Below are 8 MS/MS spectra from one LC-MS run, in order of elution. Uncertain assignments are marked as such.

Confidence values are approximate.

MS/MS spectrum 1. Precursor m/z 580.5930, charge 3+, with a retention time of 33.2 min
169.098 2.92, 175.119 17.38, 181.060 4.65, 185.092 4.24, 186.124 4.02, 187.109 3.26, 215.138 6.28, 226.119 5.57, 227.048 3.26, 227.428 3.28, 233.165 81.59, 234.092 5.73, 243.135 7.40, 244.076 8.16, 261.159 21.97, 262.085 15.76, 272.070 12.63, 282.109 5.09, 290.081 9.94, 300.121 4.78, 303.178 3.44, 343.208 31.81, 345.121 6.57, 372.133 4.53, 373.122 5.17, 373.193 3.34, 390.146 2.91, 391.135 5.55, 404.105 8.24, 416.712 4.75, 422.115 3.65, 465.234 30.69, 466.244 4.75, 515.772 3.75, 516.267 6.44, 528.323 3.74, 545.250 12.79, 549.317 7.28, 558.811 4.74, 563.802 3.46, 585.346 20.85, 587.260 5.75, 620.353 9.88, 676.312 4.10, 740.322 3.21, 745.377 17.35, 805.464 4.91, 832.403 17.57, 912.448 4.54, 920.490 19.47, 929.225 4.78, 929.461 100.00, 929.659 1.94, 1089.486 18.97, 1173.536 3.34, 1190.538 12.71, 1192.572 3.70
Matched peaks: 169.098 int. PA | 175.119 y_1 | 185.092 int. PS | 215.138 int. LE-CO | 233.165 a_2 | 234.092 int. C[Carbamidomethyl]T-CO | 243.135 int. LE | 244.076 int. C[Carbamidomethyl]T-H2O | 261.159 b_2 | 262.085 int. C[Carbamidomethyl]T | 272.070 int. EC[Carbamidomethyl]-H2O | 290.081 int. EC[Carbamidomethyl] | 343.208 y_3 | 345.121 int. C[Carbamidomethyl]PS | 373.193 y_6^2 | 404.105 int. C[Carbamidomethyl]TC[Carbamidomethyl]-H2O | 416.712 y_7^2 | 422.115 int. C[Carbamidomethyl]TC[Carbamidomethyl] | 465.234 y_8^2 | 528.323 y_4 | 545.250 y_9^2 | 585.346 y_5 | 587.260 y_10-NH3^2 | 745.377 y_6 | 832.403 y_7 | 929.461 y_8 | 1089.486 y_9 | 1190.538 y_10
Rank 1: FLEC[Carbamidomethyl]TC[Carbamidomethyl]PSC[Carbamidomethyl]GK[Carbamidomethyl]PAR (confidence 75%)
Neutral mass: 1738.757 Da

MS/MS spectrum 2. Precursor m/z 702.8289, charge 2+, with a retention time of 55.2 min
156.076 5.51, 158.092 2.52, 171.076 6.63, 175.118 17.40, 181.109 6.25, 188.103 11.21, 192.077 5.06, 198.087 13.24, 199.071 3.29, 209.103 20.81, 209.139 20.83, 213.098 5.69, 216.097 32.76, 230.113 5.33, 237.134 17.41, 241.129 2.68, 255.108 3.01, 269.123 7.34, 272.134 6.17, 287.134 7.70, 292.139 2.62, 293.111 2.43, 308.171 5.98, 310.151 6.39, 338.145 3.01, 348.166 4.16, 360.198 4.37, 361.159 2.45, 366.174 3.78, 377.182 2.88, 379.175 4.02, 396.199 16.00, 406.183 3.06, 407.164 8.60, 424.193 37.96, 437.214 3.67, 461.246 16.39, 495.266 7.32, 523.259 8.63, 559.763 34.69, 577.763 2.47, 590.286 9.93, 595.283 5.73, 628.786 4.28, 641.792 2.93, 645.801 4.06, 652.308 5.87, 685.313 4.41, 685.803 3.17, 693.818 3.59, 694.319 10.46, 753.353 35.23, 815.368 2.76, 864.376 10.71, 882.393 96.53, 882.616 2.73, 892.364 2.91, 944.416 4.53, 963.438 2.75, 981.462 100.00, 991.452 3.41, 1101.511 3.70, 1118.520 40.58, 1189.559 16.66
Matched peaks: 158.092 y_1-NH3 | 175.118 y_1 | 181.109 int. AH-CO | 188.103 a_2 | 198.087 b_2-H2O | 199.071 b_2-NH3 | 209.103 int. AH | 209.139 int. HV-CO | 216.097 b_2 | 237.134 int. HV | 269.123 b_3-H2O | 272.134 y_2-NH3 | 287.134 b_3 | 292.139 int. TAH-H2O | 293.111 int. EY | 308.171 int. AHV | 310.151 int. TAH | 348.166 int. HVE-H2O | 360.198 y_3 | 366.174 int. HVE | 377.182 y_6^2 | 396.199 a_4 | 406.183 b_4-H2O | 407.164 b_4-NH3 | 424.193 b_4 | 437.214 int. AHVE | 461.246 y_4 | 495.266 a_5 | 523.259 b_5 | 559.763 y_9^2 | 590.286 y_5 | 595.283 y_10^2 | 645.801 y_11^2 | 652.308 b_6 | 693.818 precursor-H2O^2 | 694.319 precursor-NH3^2 | 753.353 y_6 | 815.368 b_7 | 864.376 y_7-H2O | 882.393 y_7 | 944.416 b_8 | 981.462 y_8 | 1118.520 y_9 | 1189.559 y_10
Rank 1: NTAHVEYETANR (confidence 99%)
Molecular formula: C58H89N19O22 | Neutral mass: 1403.643 Da

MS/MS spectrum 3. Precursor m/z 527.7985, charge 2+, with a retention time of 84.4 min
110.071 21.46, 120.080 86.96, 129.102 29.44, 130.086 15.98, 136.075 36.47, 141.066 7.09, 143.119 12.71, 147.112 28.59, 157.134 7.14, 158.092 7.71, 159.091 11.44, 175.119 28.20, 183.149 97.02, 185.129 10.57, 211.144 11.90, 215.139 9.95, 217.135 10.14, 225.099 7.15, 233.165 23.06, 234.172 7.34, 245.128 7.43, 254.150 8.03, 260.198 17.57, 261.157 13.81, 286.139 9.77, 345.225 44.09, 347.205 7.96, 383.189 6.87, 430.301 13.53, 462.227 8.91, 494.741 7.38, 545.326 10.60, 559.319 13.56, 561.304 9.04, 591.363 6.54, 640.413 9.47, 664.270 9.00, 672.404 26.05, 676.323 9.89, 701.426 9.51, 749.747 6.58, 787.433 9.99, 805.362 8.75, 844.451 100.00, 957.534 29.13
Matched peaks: 158.092 y_1-NH3 | 175.119 y_1 | 183.149 a_2 | 211.144 b_2 | 286.139 int. IGD | 345.225 y_3 | 383.189 b_4 | 559.319 y_5 | 672.404 y_6 | 787.433 y_7 | 844.451 y_8 | 957.534 y_9
Rank 1: PIGDLVDGLR (confidence 99%)
Molecular formula: C46H79N13O15 | Neutral mass: 1053.582 Da

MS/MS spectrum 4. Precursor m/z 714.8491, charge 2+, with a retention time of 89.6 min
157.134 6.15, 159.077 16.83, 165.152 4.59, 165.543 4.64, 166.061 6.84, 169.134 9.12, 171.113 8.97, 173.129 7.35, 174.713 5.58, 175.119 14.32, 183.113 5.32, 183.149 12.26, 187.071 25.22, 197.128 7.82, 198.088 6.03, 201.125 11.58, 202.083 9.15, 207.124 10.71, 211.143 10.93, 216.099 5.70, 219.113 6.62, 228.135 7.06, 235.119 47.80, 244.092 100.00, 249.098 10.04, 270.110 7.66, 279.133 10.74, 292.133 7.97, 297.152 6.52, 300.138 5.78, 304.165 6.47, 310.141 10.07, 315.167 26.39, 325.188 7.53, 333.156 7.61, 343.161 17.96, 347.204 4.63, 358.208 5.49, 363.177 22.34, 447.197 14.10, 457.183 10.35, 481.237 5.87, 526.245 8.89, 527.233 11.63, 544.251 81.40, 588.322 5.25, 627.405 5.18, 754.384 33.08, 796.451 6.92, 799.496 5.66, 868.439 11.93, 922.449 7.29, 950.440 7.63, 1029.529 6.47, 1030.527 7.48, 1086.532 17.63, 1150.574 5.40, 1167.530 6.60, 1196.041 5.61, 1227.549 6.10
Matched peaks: 159.077 a_2 | 183.149 int. PL-CO | 187.071 b_2 | 207.124 int. PH-CO | 211.143 int. PL | 216.099 a_3 | 219.113 int. FA | 228.135 int. AGV | 235.119 int. PH | 244.092 b_3 | 304.165 int. GVF | 310.141 y_2 | 315.167 a_4 | 325.188 int. NPL | 333.156 int. FAN | 343.161 b_4 | 363.177 int. PHQ | 447.197 y_3 | 544.251 y_4 | 754.384 y_6 | 868.439 y_7 | 922.449 y_8-NH3 | 1086.532 y_9
Rank 1: DAGVFANPLPHQY (confidence 99%)
Molecular formula: C66H93N17O19 | Neutral mass: 1427.684 Da

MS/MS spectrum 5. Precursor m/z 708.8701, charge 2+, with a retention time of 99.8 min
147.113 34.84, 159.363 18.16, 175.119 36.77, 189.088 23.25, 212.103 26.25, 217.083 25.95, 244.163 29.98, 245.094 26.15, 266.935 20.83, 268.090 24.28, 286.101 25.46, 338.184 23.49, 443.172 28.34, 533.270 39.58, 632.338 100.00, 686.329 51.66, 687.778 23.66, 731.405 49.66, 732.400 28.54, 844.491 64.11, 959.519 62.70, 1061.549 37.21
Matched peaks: 175.119 y_1 | 212.103 b_3-H2O | 533.270 y_5 | 632.338 y_6 | 731.405 y_7 | 844.491 y_8 | 959.519 y_9
Rank 1: AASDLDLVVAGTER (confidence 90%)
Molecular formula: C59H101N17O23 | Neutral mass: 1415.726 Da

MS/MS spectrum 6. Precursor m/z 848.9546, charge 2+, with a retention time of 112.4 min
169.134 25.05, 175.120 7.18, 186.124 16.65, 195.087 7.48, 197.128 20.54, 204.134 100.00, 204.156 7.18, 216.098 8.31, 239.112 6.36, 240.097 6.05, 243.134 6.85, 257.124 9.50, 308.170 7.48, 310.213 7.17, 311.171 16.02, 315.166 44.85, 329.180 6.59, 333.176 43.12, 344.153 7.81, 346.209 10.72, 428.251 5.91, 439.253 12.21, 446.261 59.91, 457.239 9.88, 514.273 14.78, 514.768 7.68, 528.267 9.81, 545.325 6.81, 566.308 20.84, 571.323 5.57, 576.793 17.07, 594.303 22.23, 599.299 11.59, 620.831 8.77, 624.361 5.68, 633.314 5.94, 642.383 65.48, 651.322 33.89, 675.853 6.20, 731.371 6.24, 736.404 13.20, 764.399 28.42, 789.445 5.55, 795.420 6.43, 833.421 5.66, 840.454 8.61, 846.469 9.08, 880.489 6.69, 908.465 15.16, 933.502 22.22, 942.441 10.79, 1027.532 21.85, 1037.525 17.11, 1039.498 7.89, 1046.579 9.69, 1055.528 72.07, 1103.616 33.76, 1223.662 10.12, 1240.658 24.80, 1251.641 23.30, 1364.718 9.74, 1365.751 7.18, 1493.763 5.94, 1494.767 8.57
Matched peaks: 169.134 int. PV-CO | 186.124 y_2-H2O | 195.087 int. HG | 197.128 int. PV | 204.134 y_2 | 216.098 int. SQ | 243.134 int. LE | 257.124 int. QQ | 308.170 int. HGI | 310.213 int. PVL | 311.171 b_3-H2O | 315.166 y_3-H2O | 329.180 b_3 | 333.176 y_3 | 344.153 int. SQQ | 428.251 y_4-H2O | 439.253 int. PVLE | 446.261 y_4 | 457.239 b_4 | 528.267 b_10^2 | 545.325 y_5 | 576.793 b_11^2 | 594.303 b_5 | 620.831 y_12^2 | 624.361 y_6-H2O | 633.314 b_6-H2O | 642.383 y_6 | 651.322 b_6 | 675.853 y_13-H2O^2 | 736.404 a_7 | 764.399 b_7 | 789.445 y_7 | 833.421 b_8-H2O | 840.454 precursor-NH3^2 | 846.469 y_8 | 908.465 b_9 | 933.502 y_9 | 1027.532 a_10 | 1037.525 b_10-H2O | 1046.579 y_10 | 1055.528 b_10 | 1103.616 y_11 | 1223.662 y_12-NH3 | 1240.658 y_12 | 1251.641 b_12 | 1364.718 b_13 | 1493.763 b_14 | 1494.767 b_14 13C
Rank 1: LSQQHGISGFPVLEGK (confidence 99%)
Molecular formula: C76H121N21O23 | Neutral mass: 1695.895 Da

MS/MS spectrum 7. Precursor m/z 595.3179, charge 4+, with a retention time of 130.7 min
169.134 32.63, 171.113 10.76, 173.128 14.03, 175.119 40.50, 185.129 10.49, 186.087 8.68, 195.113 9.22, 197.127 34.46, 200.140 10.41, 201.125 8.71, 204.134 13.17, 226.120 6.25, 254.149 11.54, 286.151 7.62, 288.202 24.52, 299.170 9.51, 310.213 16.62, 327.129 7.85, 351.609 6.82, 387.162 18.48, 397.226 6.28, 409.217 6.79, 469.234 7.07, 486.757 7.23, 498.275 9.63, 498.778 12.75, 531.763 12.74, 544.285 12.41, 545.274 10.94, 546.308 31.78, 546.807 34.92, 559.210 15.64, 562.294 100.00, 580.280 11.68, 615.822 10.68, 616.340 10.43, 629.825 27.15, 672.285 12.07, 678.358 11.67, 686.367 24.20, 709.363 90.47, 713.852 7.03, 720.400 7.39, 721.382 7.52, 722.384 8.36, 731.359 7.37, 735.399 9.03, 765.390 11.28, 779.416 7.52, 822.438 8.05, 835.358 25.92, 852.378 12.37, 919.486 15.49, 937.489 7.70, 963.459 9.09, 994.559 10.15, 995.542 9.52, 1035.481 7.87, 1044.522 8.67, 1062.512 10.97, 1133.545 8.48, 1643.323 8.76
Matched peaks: 169.134 int. VP-CO | 175.119 y_1 | 185.129 int. LA | 186.087 int. AN | 197.127 int. VP | 286.151 y_2-NH3 | 299.170 int. LAN | 310.213 int. PVL | 387.162 b_3 | 498.778 y_18^4 | 531.763 b_9^2 | 544.285 y_5-H2O | 559.210 b_5 | 562.294 y_5 | 629.825 b_11^2 | 686.367 b_12^2 | 709.363 y_6 | 822.438 y_7 | 835.358 b_7 | 937.489 b_17^2 | 963.459 b_8 | 1062.512 b_9
Rank 1: RDN[Deamidated]GDIYKVPVLANLFGTTQR (confidence 98%)
Molecular formula: C105H168N30O33 | Neutral mass: 2377.242 Da

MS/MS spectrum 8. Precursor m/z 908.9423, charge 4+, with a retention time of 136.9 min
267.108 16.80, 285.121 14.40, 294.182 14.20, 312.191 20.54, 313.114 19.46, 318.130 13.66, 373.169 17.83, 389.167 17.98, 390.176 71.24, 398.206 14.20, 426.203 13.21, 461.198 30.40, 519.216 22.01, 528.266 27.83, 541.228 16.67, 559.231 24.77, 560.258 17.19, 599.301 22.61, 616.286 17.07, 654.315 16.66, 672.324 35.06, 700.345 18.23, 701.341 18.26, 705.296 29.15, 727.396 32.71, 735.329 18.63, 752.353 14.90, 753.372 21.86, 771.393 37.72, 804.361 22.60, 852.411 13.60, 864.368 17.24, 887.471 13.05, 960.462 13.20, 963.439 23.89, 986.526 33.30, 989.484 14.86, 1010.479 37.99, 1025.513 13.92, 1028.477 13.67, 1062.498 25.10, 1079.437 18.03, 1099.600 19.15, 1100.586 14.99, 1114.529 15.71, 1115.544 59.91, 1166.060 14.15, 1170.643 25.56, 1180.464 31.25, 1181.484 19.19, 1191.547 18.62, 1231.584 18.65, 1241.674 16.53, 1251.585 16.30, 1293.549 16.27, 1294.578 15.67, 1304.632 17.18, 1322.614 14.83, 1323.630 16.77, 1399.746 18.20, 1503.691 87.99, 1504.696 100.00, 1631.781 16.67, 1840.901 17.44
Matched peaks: 267.108 int. EH | 294.182 int. TPL-H2O | 312.191 int. TPL | 313.114 b_4-H2O | 318.130 int. TTD | 373.169 int. DGSL | 389.167 int. TTDA | 390.176 y_3 | 426.203 b_5-H2O | 519.216 y_4 | 528.266 int. PLTTD | 541.228 b_6-H2O | 559.231 b_6 | 599.301 int. PLTTDA | 654.315 b_7-H2O | 672.324 b_7 | 705.296 y_5 | 752.353 y_12^2 | 753.372 b_8-H2O | 771.393 b_8 | 804.361 y_6 | 1010.479 y_17^2 | 1025.513 y_28^3 | 1028.477 b_11-H2O | 1079.437 y_8 | 1115.544 y_19^2 | 1166.060 y_20^2 | 1180.464 y_9 | 1231.584 b_13 | 1293.549 y_10 | 1503.691 y_12 | 1504.696 y_12 13C | 1631.781 y_13
Rank 1: ADGSLDLVSTSNAATPLTTDAKPLLTC[Carbamidomethyl]DVWEHAY (confidence 90%)
Molecular formula: C158H246N40O56S | Neutral mass: 3631.740 Da

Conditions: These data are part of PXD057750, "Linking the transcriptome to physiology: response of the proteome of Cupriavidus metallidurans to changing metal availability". Organism of origin: Cupriavidus metallidurans CH34. The proteins had been digested by trypsin. Note that the data were acquired on Orbitrap Exploris 480 with HCD fragmentation.